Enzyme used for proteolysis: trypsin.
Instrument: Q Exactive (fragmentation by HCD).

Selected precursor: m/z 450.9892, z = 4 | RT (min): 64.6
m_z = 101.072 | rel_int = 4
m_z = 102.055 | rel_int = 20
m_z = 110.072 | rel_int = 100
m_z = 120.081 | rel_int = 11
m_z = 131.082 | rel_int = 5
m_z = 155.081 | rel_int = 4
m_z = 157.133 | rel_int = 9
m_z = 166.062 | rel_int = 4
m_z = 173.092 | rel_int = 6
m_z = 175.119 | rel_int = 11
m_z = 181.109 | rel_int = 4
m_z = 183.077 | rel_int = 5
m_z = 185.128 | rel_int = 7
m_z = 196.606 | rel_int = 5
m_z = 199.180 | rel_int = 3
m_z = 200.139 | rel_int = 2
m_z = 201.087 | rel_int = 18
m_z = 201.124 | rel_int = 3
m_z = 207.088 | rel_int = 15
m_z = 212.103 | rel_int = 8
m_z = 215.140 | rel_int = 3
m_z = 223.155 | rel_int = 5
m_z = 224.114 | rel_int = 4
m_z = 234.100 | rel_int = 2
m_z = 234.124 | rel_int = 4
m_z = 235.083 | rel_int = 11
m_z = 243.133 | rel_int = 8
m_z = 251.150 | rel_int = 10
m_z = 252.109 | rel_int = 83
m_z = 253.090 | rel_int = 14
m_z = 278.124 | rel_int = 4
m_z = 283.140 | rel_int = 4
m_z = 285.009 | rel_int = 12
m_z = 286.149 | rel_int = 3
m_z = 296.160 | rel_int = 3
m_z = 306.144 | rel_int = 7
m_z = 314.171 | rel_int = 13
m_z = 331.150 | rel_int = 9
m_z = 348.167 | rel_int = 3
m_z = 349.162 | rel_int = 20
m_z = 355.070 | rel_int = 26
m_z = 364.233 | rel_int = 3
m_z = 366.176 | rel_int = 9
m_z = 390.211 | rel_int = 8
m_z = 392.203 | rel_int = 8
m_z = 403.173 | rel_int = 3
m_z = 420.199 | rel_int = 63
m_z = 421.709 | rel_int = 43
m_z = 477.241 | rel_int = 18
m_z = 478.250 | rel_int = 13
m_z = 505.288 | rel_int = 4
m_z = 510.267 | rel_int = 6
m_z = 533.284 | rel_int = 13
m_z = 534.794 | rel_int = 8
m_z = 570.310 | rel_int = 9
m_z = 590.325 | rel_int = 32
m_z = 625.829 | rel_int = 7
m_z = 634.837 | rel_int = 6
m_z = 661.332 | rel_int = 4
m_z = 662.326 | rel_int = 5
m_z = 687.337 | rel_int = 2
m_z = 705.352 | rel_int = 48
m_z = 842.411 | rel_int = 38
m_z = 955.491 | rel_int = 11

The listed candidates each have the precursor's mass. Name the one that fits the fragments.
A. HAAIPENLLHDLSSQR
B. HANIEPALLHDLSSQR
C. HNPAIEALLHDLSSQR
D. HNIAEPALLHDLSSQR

Best fit: C

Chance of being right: 0.99
Peak identities: immonium Q = 101.072, immonium E = 102.055, immonium H = 110.072, internal-AI-CO = 157.133, internal-EA-CO = 173.092, y1 = 175.119, internal-EA-H2O = 183.077, internal-AI = 185.128, internal-EA = 201.087, internal-LS = 201.124, internal-NP = 212.103, internal-IE-CO = 215.140, internal-LH-CO = 223.155, a2 = 224.114, b2-H2O = 234.100, b2-NH3 = 235.083, internal-IE = 243.133, internal-LH = 251.150, b2 = 252.109, internal-NPA = 283.140, y2-NH3 = 286.149, internal-AIE-H2O = 296.160, internal-AIE = 314.171, b3-H2O = 331.150, b3 = 349.162, internal-LLH = 364.233, internal-LHD = 366.176, y3 = 390.211, a4 = 392.203, b4-NH3 = 403.173, b4 = 420.199, y7++ = 421.709, y4 = 477.241, y8++ = 478.250, a5 = 505.288, b5 = 533.284, y9++ = 534.794, y10++ = 570.310, y5 = 590.325, y11-H2O++ = 625.829, y11++ = 634.837, b6 = 662.326, y6-H2O = 687.337, y6 = 705.352, y7 = 842.411, y8 = 955.491